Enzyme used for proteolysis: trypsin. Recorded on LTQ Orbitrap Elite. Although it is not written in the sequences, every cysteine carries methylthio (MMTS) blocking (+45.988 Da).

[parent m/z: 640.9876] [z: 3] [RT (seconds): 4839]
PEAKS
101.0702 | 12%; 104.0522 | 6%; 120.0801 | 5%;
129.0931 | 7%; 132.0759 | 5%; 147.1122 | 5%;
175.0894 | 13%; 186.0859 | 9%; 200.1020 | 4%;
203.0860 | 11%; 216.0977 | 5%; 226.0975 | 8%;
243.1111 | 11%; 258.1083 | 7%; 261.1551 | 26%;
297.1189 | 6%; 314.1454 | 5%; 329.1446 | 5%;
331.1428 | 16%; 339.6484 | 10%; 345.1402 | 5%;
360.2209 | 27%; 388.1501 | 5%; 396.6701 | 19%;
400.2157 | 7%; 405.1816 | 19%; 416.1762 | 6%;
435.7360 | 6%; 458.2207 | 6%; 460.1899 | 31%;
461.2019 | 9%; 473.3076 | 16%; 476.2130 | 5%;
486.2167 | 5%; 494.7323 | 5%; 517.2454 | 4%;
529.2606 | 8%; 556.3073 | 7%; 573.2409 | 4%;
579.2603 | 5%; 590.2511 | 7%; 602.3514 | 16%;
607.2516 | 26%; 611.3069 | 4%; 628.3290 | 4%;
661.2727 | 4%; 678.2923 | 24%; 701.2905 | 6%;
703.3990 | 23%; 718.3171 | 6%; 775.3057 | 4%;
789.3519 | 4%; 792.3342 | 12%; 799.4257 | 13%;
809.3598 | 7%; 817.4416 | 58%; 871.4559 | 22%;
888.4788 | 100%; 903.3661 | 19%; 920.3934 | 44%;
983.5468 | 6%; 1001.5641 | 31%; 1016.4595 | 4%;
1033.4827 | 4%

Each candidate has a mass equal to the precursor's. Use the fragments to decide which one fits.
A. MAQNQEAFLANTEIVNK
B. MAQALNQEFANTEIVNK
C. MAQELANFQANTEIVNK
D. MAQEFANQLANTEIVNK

D; MAQEFANQLANTEIVNK. Per candidate, the matched b and y ions number 14 for A, 11 for B, 12 for C and 17 for D.

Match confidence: near certain, 99%
Labelled peaks: {"101.0702": "immonium Q", "104.0522": "immonium M", "120.0801": "immonium F", "147.1122": "y1", "175.0894": "a2", "186.0859": "internal-AN", "200.1020": "internal-AQ", "203.0860": "b2", "216.0977": "internal-NT", "243.1111": "internal-NQ", "258.1083": "internal-QE", "261.1551": "y2", "314.1454": "internal-ANQ", "329.1446": "internal-AQE", "331.1428": "b3", "345.1402": "internal-NTE", "360.2209": "y3", "400.2157": "y7-H2O 2+", "416.1762": "internal-ANTE", "435.7360": "y8-H2O 2+", "460.1899": "b4", "473.3076": "y4", "476.2130": "internal-AQEF", "556.3073": "y10-H2O 2+", "579.2603": "a5", "602.3514": "y5", "607.2516": "b5", "661.2727": "b6-NH3", "678.2923": "b6", "703.3990": "y6", "775.3057": "b7-NH3", "792.3342": "b7", "799.4257": "y7-H2O", "817.4416": "y7", "871.4559": "y8-NH3", "888.4788": "y8", "903.3661": "b8-NH3", "920.3934": "b8", "983.5468": "y9-H2O", "1001.5641": "y9", "1016.4595": "b9-NH3", "1033.4827": "b9"}